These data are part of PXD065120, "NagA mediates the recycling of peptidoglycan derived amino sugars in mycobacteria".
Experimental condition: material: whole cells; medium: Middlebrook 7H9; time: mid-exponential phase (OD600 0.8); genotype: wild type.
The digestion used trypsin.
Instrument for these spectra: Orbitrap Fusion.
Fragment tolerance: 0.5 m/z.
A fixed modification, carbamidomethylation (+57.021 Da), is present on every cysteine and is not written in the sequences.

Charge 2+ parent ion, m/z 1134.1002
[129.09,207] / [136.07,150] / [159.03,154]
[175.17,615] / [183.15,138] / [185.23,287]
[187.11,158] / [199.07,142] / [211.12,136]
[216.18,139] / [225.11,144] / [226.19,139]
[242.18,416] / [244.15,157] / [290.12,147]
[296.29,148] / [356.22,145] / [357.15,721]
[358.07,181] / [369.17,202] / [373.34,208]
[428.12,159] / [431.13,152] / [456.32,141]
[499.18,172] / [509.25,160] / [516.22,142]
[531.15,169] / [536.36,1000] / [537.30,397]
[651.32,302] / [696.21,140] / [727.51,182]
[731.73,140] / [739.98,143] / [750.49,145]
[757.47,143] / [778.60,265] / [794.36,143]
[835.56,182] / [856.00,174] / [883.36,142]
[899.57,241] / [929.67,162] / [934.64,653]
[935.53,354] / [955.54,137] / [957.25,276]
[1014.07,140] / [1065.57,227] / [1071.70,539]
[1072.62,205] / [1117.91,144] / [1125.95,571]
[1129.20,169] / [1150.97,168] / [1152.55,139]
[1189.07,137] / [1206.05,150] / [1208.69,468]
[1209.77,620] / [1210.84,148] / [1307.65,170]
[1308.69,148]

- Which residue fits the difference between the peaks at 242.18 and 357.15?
  Delta = 114.97; match: aspartate (D) (residue mass 115.03).

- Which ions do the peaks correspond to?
  y1 +R = 175.17; y3 +VV = 373.34; y4 +Y = 536.36; y5 +D = 651.32; y6 +V = 750.49; y8 +AL = 934.64; y9 +H = 1071.70; y10 +H = 1208.69; y11 +V = 1307.65; y13^2 +TF = 778.60; y14^2 +N = 835.56; b2 +LQ = 242.18; b3 +D = 357.15; b4 +V = 456.32; y3-NH3 = 356.22; b2-NH3 = 225.11; b5-H2O = 509.25; precursor-NH3^2 = 1125.95; imm(Y) = 136.07; b3 M+1 = 358.07; y4 M+1 = 537.30; y8 M+1 = 935.53; y9 M+1 = 1072.62; y11 M+1 = 1308.69

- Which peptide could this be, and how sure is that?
  LQDVAANTFVHHALVDYVVR
Assignment confidence: secure, 99%

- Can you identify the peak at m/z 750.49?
  m/z 750.49: y6, the last 6 residues (VDYVVR), charge 1+.

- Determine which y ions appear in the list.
  y1, y3, y4, y5, y6, y8, y9, y10, y11, y13 and y14.

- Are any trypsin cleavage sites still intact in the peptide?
  It has none.

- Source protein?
  AAA_3 ATPase associated with various cellular activities (MSMEI_3066, I7FDE1), residues 250 to 269 (shared; other genes: 1).